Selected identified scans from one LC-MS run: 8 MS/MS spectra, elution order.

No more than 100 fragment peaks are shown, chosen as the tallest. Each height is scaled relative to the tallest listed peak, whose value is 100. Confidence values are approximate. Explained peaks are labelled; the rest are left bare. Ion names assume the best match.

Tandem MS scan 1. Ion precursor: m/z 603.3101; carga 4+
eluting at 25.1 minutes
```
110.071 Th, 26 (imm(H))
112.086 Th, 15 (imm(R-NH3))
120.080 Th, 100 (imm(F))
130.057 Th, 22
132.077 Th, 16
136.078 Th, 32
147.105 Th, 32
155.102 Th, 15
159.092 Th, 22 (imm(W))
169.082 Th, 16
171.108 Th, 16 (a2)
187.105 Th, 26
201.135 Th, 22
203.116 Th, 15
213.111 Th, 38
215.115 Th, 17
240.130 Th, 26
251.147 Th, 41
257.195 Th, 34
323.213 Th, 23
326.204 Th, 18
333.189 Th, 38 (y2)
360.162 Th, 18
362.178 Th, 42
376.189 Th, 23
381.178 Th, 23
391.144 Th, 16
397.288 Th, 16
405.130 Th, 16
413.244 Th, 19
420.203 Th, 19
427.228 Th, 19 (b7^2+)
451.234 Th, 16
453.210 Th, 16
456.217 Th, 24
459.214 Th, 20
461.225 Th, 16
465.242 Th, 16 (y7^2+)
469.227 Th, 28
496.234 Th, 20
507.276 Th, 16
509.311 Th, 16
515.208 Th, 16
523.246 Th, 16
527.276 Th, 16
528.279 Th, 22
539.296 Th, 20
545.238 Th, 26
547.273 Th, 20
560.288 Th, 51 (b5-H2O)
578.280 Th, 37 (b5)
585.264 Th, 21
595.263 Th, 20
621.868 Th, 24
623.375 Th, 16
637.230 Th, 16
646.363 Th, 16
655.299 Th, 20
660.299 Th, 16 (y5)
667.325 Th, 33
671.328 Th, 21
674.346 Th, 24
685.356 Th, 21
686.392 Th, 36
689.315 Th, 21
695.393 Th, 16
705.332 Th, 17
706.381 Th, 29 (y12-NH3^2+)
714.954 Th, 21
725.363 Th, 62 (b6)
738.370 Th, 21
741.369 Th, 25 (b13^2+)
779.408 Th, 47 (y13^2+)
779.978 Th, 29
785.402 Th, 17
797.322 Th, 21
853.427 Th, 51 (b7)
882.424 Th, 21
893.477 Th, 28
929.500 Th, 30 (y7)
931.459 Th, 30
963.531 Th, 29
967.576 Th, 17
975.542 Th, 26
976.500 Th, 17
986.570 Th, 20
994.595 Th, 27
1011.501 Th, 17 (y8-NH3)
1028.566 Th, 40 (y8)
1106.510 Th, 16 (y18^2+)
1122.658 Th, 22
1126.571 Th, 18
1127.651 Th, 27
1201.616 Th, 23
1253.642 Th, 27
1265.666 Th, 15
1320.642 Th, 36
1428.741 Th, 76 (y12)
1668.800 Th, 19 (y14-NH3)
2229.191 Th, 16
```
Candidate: TPHLEFQEGETIVLRCHSWK
Probability correct: 90%
Mods: none | Molecular formula: C108H164N30O31S | Order taken from the database: T1-P2, H3-E5, G9-I12, L14-R15, C16-S18, W19-K20

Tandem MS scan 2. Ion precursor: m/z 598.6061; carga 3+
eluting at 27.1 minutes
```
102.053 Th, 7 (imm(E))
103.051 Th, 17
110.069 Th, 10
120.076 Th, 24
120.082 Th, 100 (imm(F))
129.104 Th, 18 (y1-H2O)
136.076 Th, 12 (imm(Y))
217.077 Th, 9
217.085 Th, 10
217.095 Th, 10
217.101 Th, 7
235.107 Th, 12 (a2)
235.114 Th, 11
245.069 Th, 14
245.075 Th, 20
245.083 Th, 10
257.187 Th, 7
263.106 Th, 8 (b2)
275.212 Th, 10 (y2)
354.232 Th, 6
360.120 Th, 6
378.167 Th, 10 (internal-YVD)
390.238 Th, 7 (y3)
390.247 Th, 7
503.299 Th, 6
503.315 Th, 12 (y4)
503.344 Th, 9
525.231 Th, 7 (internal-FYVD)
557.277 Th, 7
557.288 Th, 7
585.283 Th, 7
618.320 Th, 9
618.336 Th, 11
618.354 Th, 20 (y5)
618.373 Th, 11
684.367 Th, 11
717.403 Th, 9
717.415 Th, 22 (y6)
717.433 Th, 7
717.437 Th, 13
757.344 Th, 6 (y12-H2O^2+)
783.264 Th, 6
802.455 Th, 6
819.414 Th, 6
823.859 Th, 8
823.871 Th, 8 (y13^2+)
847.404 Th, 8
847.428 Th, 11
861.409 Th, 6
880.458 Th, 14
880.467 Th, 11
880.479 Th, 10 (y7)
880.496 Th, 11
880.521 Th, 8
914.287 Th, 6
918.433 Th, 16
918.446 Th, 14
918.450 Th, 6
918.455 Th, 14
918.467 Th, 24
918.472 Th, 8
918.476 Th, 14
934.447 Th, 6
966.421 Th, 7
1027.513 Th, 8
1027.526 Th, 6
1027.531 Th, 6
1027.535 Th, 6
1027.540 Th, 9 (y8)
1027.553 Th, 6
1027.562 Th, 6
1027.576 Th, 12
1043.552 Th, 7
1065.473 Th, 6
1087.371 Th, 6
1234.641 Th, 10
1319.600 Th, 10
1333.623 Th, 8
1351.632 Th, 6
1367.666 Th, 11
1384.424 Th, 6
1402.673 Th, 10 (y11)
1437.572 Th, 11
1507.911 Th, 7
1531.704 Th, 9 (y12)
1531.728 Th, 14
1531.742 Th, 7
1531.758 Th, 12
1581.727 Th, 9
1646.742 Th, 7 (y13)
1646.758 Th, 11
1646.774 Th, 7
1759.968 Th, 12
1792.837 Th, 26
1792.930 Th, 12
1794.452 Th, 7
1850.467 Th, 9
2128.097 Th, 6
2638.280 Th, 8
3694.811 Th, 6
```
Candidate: FDEDEMFYVDLDKK
Probability correct: 99%
Mods: none | Molecular formula: C81H116N16O28S | Protein: HLA class II histocompatibility antigen, DP alpha 1 chain (HLA-DPA1, P20036) | Location: 57-70 | Taxon: Homo sapiens | Order taken from the database: D4-M6

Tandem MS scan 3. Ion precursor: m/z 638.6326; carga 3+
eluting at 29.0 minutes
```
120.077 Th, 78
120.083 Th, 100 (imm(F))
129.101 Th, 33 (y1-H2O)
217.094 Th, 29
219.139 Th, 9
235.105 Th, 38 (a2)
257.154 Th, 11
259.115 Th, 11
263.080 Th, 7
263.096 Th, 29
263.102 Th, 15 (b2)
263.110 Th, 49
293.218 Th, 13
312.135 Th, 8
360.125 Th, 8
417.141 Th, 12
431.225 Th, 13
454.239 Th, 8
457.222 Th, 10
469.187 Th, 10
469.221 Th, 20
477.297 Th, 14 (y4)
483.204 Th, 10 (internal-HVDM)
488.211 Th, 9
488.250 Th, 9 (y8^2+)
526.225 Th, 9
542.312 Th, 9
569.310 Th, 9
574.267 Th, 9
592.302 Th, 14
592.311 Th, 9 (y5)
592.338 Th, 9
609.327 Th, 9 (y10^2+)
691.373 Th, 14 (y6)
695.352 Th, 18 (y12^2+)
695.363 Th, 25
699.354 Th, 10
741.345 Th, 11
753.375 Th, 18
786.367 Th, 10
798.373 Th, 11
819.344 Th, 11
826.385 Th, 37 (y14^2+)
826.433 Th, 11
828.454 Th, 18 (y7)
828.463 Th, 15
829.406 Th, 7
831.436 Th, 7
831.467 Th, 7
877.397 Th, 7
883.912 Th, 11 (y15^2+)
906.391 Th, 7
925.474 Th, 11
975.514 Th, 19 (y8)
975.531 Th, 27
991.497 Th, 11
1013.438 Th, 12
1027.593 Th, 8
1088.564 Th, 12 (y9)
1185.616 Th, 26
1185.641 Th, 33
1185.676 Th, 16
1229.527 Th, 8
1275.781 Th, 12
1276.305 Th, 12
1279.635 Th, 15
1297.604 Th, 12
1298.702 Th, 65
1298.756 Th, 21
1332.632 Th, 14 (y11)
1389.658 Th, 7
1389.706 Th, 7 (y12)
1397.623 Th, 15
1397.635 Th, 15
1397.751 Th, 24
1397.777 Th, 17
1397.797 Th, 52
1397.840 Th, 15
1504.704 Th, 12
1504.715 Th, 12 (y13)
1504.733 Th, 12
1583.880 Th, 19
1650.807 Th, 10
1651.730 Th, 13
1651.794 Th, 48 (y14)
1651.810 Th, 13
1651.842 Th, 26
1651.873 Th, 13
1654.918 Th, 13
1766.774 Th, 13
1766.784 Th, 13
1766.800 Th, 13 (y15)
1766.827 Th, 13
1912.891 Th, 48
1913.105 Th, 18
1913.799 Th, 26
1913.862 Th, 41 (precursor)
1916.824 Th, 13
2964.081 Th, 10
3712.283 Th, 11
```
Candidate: FDFDGDEIFHVDMAKK
Probability correct: 99%
Mods: none | Molecular formula: C87H124N20O27S | Protein: HLA class II histocompatibility antigen, DR alpha chain (HLA-DRA, P01903) | Location: 49-64 | Taxon: Homo sapiens | Order taken from the database: M13-K16

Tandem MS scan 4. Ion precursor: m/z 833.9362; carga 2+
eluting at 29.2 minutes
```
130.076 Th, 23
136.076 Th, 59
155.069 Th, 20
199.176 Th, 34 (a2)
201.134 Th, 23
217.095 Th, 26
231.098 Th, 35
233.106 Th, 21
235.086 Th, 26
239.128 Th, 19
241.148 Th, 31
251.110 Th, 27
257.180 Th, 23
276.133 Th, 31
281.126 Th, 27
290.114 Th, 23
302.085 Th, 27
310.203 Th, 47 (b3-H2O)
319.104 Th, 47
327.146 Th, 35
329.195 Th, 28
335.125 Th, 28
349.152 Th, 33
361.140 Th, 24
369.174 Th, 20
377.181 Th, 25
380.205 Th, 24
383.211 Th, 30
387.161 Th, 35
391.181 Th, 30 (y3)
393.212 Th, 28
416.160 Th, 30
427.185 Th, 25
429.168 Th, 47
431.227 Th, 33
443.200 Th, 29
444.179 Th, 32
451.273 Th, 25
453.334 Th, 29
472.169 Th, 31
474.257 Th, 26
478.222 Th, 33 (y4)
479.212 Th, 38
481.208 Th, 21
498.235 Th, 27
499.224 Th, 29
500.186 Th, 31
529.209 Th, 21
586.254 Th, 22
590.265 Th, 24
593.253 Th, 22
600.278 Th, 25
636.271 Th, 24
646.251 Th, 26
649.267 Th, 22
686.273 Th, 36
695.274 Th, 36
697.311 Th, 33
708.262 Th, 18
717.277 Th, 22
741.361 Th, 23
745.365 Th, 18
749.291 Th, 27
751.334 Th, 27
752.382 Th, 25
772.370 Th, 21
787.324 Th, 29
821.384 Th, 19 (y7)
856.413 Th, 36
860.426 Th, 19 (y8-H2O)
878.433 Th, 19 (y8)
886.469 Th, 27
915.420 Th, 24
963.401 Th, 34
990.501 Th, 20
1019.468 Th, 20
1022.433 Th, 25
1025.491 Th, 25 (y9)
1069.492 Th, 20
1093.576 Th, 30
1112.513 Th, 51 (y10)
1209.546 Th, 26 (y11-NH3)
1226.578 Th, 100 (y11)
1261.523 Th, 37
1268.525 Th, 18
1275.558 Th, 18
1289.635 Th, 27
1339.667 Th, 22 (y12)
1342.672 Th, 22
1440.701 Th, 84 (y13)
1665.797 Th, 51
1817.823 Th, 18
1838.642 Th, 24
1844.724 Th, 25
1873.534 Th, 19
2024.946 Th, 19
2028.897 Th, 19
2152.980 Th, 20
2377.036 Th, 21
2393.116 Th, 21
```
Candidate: IITINSFGTELSKED
Probability correct: 90%
Other candidates: IITLNSFGTELSKED 5%
Mods: none | Molecular formula: C73H119N17O27 | Order taken from the database: T9-L11, K13-D15

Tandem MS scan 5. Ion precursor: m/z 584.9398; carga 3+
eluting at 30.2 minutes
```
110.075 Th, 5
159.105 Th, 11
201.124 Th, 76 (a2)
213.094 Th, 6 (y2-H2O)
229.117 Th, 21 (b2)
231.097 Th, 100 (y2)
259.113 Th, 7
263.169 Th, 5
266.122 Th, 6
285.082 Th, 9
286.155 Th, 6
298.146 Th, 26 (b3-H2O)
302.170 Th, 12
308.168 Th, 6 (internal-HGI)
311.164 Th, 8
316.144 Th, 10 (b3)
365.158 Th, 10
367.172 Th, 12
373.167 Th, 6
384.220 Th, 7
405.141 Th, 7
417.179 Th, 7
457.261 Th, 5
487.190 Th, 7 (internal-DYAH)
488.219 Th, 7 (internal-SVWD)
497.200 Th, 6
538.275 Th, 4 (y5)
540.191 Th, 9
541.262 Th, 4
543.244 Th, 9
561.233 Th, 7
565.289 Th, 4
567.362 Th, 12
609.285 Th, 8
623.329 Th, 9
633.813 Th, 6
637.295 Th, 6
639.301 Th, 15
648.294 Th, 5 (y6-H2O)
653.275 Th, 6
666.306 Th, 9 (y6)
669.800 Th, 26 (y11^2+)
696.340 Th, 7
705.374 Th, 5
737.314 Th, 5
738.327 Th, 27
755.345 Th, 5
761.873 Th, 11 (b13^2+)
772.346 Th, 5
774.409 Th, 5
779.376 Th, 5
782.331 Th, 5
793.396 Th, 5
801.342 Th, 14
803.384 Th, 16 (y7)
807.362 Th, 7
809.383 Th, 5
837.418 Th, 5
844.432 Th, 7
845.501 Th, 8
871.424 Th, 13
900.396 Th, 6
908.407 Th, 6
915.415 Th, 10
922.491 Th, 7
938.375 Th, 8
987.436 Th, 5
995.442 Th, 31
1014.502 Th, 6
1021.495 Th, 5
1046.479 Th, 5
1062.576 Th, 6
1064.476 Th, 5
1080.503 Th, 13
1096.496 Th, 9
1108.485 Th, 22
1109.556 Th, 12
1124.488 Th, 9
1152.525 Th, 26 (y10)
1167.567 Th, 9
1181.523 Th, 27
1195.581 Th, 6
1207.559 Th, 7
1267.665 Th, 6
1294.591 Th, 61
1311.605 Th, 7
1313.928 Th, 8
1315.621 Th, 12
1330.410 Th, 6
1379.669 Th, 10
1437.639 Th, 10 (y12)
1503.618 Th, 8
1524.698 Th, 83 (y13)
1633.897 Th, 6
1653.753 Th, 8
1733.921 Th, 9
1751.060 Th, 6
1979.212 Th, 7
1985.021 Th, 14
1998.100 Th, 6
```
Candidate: DLSVWDYAHQHGIPD
Probability correct: 99%
Mods: none | Molecular formula: C79H109N21O25 | Protein: Cathepsin Z (CTSZ, Q9UBR2) | Location: 137-151 | Taxon: Homo sapiens | Order taken from the database: D1-L2, D6-A8, H11-I13, P14-D15

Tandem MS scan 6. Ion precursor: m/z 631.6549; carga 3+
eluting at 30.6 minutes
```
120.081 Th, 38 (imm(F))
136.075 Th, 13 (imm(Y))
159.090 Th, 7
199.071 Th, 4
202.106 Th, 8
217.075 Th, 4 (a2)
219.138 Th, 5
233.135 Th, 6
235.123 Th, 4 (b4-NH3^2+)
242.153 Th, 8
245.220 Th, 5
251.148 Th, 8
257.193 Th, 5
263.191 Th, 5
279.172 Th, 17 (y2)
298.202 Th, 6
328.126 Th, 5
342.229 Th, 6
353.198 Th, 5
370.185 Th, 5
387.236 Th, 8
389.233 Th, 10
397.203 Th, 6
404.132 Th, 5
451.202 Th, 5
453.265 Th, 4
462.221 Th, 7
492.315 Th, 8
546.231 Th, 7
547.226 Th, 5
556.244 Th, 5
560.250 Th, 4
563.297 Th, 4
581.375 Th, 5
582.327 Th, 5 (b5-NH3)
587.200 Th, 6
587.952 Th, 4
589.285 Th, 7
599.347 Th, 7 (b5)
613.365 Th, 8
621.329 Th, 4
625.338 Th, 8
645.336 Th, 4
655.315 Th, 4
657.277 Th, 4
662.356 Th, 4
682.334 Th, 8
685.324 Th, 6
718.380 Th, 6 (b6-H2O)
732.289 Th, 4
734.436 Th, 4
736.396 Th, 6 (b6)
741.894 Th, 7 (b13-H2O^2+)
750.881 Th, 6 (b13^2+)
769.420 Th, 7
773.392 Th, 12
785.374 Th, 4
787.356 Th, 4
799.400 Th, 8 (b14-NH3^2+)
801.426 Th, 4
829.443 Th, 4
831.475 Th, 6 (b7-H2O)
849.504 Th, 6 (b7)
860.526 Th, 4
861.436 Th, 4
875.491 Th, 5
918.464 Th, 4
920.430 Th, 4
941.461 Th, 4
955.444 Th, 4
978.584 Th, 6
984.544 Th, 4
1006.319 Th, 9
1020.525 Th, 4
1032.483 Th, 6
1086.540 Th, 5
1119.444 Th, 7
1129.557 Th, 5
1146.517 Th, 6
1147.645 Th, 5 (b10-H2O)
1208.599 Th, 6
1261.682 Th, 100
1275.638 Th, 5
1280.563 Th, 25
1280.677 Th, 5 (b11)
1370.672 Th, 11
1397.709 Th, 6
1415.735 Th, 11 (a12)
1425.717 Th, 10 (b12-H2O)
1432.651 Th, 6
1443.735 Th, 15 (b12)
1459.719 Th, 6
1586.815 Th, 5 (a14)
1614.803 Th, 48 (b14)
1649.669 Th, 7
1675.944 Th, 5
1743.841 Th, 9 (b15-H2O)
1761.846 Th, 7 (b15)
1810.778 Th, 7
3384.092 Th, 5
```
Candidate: EDLKLHLQSTDYGNFL
Probability correct: 99%
Mods: none | Molecular formula: C85H129N21O28 | Protein: V-type proton ATPase subunit d 1 (ATP6V0D1, P61421) | Location: 43-58 | Taxon: Homo sapiens | Order taken from the database: E1-L5, Q8-D11

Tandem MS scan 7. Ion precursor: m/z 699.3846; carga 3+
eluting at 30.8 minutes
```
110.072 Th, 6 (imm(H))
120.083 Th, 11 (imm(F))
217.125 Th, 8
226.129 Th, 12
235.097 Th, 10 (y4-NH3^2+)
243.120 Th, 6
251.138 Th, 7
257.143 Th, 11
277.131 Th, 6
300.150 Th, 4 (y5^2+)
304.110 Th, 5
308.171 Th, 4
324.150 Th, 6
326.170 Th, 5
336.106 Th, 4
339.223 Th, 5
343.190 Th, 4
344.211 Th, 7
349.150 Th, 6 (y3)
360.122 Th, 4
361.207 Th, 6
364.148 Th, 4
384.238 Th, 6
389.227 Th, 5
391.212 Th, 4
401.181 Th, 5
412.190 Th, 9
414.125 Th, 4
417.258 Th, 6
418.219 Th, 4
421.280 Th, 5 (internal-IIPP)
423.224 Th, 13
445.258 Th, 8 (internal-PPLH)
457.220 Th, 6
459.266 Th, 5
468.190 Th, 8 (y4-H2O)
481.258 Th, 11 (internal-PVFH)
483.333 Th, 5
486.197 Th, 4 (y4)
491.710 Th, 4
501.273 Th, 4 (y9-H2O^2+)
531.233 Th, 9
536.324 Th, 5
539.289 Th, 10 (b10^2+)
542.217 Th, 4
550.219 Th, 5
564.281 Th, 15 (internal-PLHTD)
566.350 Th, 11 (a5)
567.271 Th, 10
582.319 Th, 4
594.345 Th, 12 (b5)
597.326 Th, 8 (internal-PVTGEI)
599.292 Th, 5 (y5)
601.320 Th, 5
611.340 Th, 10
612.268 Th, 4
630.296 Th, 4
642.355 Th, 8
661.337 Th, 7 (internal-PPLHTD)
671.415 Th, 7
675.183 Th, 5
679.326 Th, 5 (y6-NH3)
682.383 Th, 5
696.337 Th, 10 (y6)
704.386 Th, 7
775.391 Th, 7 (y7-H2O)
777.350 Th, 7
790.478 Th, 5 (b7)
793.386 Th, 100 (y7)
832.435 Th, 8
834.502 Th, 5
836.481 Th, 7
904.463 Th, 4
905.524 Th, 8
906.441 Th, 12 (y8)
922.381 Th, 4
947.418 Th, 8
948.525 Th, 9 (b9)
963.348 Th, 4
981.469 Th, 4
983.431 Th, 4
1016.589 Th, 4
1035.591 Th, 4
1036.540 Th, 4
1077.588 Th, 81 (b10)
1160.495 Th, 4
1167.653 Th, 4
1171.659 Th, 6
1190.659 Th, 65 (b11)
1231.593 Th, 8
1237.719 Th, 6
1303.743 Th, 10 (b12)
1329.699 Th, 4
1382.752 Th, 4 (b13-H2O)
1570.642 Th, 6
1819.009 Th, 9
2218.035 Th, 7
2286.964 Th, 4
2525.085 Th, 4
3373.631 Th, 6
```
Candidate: LPVFHPVTGEIIPPLHTDN
Probability correct: 99%
Mods: none | Molecular formula: C98H150N24O27 | Protein: Epsilon-sarcoglycan (SGCE, O43556) | Location: 387-405 | Taxon: Homo sapiens | Order taken from the database: L1-H5, P6-V7, T8-G9, T17-N19

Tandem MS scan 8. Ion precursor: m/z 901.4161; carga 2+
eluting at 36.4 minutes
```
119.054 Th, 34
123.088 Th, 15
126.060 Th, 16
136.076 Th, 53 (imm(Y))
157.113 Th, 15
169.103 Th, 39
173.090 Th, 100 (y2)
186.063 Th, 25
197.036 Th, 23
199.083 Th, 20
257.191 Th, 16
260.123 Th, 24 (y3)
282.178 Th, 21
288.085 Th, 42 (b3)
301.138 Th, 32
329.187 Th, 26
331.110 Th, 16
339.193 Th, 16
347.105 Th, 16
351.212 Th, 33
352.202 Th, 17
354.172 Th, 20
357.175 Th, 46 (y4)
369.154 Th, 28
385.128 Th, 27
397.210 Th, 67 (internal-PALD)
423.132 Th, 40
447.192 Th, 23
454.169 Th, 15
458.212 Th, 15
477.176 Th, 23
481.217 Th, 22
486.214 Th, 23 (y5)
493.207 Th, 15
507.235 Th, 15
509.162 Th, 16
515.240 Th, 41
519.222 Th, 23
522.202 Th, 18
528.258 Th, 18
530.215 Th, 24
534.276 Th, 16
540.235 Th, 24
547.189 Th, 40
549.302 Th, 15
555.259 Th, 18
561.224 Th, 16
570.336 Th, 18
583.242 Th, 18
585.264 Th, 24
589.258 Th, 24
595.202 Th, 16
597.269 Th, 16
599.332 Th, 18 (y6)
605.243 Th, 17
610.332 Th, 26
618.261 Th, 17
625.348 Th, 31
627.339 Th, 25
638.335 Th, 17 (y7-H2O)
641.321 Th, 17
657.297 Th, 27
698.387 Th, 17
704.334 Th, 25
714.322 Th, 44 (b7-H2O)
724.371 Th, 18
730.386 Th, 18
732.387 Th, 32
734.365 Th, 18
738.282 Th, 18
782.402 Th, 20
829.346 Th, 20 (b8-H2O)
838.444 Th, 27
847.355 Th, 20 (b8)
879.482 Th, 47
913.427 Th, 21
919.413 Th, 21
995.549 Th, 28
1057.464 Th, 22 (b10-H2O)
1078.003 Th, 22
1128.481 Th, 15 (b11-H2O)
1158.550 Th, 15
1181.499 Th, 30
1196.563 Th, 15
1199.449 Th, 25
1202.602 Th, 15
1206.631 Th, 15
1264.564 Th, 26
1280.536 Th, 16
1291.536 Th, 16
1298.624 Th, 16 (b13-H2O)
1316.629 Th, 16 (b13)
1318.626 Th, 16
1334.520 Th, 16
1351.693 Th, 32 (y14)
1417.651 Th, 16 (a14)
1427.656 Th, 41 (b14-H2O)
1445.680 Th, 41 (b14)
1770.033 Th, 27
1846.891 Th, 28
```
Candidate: DDGYPALDLDAGLEPSPG
Probability correct: 90%
Mods: none | Molecular formula: C78H116N18O31 | Protein: Interleukin-21 receptor (IL21R, Q9HBE5) | Location: 396-413 | Taxon: Homo sapiens | Order taken from the database: D1-G3, P5-D8, L9-G12, P17-G18

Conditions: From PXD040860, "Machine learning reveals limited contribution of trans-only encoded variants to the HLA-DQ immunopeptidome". Derived from Homo sapiens. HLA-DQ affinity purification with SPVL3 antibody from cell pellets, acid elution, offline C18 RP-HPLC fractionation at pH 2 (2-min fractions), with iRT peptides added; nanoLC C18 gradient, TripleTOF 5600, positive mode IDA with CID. Conditions of this sample: run type: fraction series; strain: IHW09075; material: HLA-homozygous B lymphoblastoid cells; medium: RPMI with 15% fetal bovine serum and sodium pyruvate; extract: HLA-DQ-bound peptides (SPVL3 antibody affinity eluate); fraction: RP-HPLC fraction 23. Keep in mind that nobody digested this sample with a protease before measuring it. The instrument was TripleTOF 5600.